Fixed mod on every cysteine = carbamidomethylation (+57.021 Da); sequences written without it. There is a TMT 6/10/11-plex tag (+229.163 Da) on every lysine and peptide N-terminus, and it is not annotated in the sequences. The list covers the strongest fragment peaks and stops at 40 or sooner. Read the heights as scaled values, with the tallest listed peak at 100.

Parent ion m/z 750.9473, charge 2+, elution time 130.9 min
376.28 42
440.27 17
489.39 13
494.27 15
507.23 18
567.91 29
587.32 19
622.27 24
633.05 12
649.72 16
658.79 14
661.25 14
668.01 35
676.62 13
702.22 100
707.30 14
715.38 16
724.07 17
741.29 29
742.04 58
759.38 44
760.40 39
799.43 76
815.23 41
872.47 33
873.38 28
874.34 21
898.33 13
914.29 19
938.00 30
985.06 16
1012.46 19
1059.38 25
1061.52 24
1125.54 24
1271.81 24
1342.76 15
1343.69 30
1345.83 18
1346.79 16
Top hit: PLFDYFIK
Estimated probability: 98%
Mods: only the fixed ones
Backbone bonds with an ion: 5 of 7
From protein: Isoleucine--tRNA ligase, cytoplasmic (Iars1, Q8BU30)
Species: Mus musculus
Observed mass: 1499.880 Da
Order taken from the database: P1-L2, Y5-F6
Peak assignments: y1+ 376.28 | b2+ 440.27 | y2+ 489.39 | b3+ 587.32 | b4+ 702.22 | precursor-H2O++ 742.04 | y4+ 799.43 | b6+ 1012.46 | y6+ 1061.52 | b7+ 1125.54

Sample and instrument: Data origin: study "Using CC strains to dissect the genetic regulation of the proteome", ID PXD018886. Sampled organism(s): Mus musculus. Sample details: material: liver; strain: Collaborative Cross inbred strains (mixed); mixed: 10 Collaborative Cross mice of both sexes plus pooled reference channel. Proteolysis was carried out with trypsin. Fragment spectra were generated by CID and measured on Orbitrap Fusion Lumos. Fragment m/z values are accurate only to about 0.5.